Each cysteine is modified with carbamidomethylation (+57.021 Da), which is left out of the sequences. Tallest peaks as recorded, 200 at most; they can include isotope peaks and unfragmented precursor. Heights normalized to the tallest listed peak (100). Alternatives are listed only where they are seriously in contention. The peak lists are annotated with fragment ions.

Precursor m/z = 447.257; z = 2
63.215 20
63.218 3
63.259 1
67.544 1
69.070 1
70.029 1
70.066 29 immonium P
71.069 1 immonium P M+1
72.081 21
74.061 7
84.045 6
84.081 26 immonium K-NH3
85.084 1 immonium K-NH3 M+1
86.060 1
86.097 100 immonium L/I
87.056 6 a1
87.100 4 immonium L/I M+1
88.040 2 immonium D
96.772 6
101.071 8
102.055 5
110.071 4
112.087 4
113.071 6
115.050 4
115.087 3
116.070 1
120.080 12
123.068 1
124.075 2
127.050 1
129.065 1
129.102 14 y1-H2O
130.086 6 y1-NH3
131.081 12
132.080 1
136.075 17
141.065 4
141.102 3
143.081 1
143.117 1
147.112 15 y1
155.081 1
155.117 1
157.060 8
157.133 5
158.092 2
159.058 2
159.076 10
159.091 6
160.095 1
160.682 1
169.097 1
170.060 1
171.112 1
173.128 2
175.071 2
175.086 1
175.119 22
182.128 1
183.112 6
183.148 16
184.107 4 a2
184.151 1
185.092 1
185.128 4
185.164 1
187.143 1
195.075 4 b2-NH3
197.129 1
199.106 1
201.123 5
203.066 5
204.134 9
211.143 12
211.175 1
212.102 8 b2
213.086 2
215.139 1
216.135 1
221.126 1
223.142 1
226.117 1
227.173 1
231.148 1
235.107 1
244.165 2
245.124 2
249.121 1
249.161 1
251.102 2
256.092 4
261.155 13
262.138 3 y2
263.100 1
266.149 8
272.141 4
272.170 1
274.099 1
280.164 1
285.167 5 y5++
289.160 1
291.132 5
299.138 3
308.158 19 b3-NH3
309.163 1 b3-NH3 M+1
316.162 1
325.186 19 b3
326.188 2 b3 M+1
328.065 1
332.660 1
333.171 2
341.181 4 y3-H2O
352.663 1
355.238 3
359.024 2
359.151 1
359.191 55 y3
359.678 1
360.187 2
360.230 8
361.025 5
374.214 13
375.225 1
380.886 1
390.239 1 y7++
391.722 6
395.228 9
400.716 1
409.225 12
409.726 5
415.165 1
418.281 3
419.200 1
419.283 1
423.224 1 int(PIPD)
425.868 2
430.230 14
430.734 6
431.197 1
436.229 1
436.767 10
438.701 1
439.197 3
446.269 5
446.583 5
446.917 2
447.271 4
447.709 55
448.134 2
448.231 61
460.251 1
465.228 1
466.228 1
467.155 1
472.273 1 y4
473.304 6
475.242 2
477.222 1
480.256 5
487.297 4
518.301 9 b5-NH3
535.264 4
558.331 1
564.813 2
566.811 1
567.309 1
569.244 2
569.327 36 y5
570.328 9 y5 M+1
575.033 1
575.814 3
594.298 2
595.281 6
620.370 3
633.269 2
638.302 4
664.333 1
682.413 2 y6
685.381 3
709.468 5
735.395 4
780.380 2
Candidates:
1. NPIPIPDK | confident, 98%
Formula: C41H68N10O12 | Theoretical neutral mass: 892.5018 Da | Explained intensity: 36% | Backbone bonds with an ion: 7 of 7 | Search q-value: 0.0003 | Order taken from the database: none

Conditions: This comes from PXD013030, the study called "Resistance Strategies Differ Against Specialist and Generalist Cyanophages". The sample: organism: Synechococcus; treatment: cyanophage infection. Digestion protease: trypsin. The peptide ions were fragmented by HCD; the mass spectrometer was Q Exactive.